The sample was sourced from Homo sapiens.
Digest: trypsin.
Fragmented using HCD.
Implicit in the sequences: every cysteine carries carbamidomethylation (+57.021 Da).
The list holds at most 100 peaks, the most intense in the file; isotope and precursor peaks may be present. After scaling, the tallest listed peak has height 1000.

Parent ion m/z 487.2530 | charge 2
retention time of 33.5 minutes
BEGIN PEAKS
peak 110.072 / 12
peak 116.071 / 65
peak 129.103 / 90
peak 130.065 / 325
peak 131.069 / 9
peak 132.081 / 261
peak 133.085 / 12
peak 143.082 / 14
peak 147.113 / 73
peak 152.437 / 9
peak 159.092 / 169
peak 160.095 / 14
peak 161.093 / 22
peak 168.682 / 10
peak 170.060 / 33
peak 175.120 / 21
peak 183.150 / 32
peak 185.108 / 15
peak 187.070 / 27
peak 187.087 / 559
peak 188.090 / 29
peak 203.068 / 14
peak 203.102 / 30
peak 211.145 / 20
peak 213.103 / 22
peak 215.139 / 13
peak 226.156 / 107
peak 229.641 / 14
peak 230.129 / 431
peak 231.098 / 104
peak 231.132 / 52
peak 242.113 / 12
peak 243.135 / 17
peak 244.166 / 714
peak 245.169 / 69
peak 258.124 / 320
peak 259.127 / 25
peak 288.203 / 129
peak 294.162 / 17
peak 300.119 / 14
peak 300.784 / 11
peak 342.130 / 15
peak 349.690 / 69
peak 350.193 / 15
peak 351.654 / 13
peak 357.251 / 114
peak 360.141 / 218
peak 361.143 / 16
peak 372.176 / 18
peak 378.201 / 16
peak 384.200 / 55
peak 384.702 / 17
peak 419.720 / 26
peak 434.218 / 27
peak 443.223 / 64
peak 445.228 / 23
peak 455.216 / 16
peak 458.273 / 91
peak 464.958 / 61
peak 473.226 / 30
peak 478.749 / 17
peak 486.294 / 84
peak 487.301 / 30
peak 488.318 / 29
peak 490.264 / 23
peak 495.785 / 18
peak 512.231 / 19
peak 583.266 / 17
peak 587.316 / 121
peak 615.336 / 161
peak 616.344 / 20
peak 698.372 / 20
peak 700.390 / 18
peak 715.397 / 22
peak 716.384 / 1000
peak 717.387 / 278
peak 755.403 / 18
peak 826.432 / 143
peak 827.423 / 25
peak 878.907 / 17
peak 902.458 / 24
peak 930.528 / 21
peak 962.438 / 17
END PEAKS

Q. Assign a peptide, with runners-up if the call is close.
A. AWTEQ[Deamidated]LPK (0.99)

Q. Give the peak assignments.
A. {"129.103": "y1-H2O", "147.113": "y1", "159.092": "W immonium", "160.095": "W immonium iso1", "183.150": "int. LP-CO", "203.102": "int. TE-CO", "211.145": "int. LP", "215.139": "int. Q[Deamidated]L-CO", "226.156": "y2-H2O", "230.129": "a2", "231.098": "int. TE", "231.132": "a2 iso1", "243.135": "int. Q[Deamidated]L", "244.166": "y2", "245.169": "y2 iso1", "258.124": "b2", "259.127": "b2 iso1", "342.130": "int. TEQ[Deamidated]-H2O", "349.690": "y6-H2O++", "350.193": "y6-H2O++ iso1", "357.251": "y3", "360.141": "int. TEQ[Deamidated]", "361.143": "int. TEQ[Deamidated] iso1", "372.176": "int. EQ[Deamidated]L", "443.223": "y7-NH3++", "473.226": "int. TEQ[Deamidated]L", "615.336": "y5", "616.344": "y5 iso1", "698.372": "y6-H2O", "716.384": "y6", "717.387": "y6 iso1", "902.458": "y7"}